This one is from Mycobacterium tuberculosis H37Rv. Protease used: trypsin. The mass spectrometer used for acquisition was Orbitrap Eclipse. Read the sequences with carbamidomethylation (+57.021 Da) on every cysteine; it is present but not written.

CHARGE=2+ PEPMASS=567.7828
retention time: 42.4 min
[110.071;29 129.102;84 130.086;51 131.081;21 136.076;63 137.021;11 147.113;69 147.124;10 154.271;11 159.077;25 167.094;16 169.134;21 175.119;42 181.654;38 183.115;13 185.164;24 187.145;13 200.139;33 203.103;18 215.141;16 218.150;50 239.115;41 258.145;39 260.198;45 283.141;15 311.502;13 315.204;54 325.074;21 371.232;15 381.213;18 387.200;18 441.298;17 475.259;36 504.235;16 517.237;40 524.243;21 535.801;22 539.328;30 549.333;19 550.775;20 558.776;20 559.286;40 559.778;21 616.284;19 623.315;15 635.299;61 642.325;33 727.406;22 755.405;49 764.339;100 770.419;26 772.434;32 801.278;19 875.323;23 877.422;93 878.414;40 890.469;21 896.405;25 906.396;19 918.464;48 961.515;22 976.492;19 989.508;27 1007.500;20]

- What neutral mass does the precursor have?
  It comes to 1133.551 Da, via (m/z − 1.00728) × 2.

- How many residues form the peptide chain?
  Residue count: 11.

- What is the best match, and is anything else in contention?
  SAVLECASAAR
Chance of being right: 0.99

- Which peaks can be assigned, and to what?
  a2 (131.081), b2 (159.077), y1 (175.119), b3 (258.145), b4 (371.232), y4-NH3 (387.200), y5 (475.259), p-H2O++ (558.776), y6 (635.299), y7 (764.339), y8 (877.422), y9 (976.492)

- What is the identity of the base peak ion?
  mz=764.339; ion=y7; description=the last 7 residues (ECASAAR), charge 1+

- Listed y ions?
  y1, y5, y6, y7, y8 and y9.